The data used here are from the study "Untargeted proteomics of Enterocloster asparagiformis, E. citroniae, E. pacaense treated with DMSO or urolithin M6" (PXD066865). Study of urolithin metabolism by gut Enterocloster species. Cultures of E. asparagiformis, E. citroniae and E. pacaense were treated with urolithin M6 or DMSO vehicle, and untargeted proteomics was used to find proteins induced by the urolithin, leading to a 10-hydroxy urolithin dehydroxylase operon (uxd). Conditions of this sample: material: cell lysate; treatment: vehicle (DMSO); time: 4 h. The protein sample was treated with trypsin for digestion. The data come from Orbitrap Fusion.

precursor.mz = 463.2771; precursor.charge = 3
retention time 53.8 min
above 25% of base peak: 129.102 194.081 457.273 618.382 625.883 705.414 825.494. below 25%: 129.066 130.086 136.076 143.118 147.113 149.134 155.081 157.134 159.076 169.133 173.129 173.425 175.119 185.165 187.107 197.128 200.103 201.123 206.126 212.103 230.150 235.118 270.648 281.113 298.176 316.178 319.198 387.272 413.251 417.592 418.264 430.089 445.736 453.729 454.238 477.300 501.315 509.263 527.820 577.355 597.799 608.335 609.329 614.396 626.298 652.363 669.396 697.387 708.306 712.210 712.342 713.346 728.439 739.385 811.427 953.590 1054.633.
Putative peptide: HPVTKPNLNVIR
Confidence in the match: 99%
PTMs: none | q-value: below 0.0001 | Source protein: Probable tRNA sulfurtransferase (thiI, C0CX14) | Residues: 355-366 | Species: [Clostridium] asparagiforme | Order taken from the database: V10-I11
Ion assignments:
  175.119 y1
  387.272 y3
  501.315 y4
  614.396 y5
  728.439 y6
  825.494 y7
  413.251 y7(2+)
  953.590 y8
  477.300 y8(2+)
  1054.633 y9
  527.820 y9(2+)
  577.355 y10(2+)
  625.883 y11(2+)
  417.592 y11(3+)
  235.118 b2
  316.178 b3-18
  457.273 parent-18(3+)
  298.176 int. PVT